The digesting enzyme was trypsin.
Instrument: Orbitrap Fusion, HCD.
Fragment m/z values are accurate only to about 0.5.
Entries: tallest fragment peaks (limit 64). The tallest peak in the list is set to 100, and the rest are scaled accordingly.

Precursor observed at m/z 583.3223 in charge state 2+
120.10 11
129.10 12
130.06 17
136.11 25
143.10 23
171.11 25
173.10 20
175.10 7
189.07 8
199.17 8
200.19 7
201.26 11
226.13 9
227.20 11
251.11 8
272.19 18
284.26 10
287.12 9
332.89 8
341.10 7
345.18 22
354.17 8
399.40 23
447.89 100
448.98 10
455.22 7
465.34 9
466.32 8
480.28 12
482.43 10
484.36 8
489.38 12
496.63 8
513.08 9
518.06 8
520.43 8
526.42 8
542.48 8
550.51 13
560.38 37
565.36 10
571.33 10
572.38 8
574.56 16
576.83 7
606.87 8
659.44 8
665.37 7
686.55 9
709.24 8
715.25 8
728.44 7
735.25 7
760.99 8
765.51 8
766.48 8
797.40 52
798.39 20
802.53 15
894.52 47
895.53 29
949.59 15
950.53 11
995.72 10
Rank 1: GLTPPELWPR
Reliability: firm
Competing matches: none
Modified residues: none
Molecular formula: C55H84N14O14
Error: +0.8 ppm
Intensity explained: 42%
Backbone bonds with an ion: 6 of 9
Stretches of unproven order: G1-L2, L7-P9
Fragment matches: y7 2+ 447.89; y6 797.40; y7 894.52; y7 13C 895.53; b2 171.11; y6 2+ 399.40; a2 143.10; y6 13C 798.39; b3 or y2 272.19; precursor-H2O 2+ 574.56; y4 571.33; b5 466.32; y1 175.10; a4 341.10